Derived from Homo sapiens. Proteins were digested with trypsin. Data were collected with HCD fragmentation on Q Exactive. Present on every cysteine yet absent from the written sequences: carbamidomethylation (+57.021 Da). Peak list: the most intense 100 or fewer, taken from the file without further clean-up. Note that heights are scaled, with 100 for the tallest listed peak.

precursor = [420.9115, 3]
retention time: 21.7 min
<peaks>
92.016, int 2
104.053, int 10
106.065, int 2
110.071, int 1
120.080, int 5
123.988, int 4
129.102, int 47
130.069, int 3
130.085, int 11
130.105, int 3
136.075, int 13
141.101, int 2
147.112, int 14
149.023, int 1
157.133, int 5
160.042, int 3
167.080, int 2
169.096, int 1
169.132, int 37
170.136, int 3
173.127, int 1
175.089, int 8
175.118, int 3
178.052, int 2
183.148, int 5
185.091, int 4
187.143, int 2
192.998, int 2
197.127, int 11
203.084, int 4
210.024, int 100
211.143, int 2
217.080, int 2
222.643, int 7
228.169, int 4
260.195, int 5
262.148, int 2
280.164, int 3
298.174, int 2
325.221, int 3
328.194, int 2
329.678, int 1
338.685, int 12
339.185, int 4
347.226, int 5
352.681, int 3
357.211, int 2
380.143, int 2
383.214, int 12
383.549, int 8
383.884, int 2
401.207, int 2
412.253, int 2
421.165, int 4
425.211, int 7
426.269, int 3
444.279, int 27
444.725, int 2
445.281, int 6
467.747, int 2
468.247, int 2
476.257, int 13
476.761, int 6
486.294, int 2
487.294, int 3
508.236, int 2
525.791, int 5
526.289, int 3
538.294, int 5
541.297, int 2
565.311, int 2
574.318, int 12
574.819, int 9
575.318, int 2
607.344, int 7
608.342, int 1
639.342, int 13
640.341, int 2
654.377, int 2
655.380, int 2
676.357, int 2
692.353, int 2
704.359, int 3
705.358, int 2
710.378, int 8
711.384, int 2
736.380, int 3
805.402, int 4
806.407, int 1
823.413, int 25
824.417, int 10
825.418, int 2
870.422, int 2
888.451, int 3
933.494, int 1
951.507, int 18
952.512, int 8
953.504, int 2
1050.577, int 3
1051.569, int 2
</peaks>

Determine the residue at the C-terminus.
Lysine (K).

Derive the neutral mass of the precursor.
The calculation (m/z − 1.00728) × 3 returns 1259.713 Da.

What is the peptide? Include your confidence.
1) LPVKSEYPSIK: 99%

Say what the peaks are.
129.102: y_1-H2O+, 130.085: y_1-NH3+, 130.105: y_1-H2O+ isotope, 136.075: Imm-Y, 147.112: y_1+, 183.148: a_2+, 211.143: b_2+, 222.643: y_4++, 260.195: y_2+, 280.164: int(PSI-H2O), 298.174: int(PSI), 325.221: int(PVK), 347.226: y_3+, 380.143: int(SEY), 383.214: y_10+++, 383.549: y_10+++ isotope, 383.884: y_10+++ 2nd isotope, 412.253: int(PVKS), 426.269: y_4-H2O+, 444.279: y_4+, 445.281: y_4+ isotope, 467.747: y_8-NH3++, 468.247: y_8-NH3++ isotope, 476.257: y_8++, 476.761: y_8++ isotope, 508.236: int(KSEY), 525.791: y_9++, 526.289: y_9++ isotope, 541.297: int(PVKSE), 565.311: y_10-H2O++, 574.318: y_10++, 574.819: y_10++ isotope, 575.318: y_10++ 2nd isotope, 607.344: y_5+, 608.342: y_5+ isotope, 654.377: b_6+, 704.359: int(PVKSEY), 705.358: int(PVKSEY) isotope, 736.380: y_6+, 805.402: y_7-H2O+, 806.407: y_7-H2O+ isotope, 823.413: y_7+, 824.417: y_7+ isotope, 825.418: y_7+ 2nd isotope, 933.494: y_8-H2O+, 951.507: y_8+, 952.512: y_8+ isotope, 1050.577: y_9+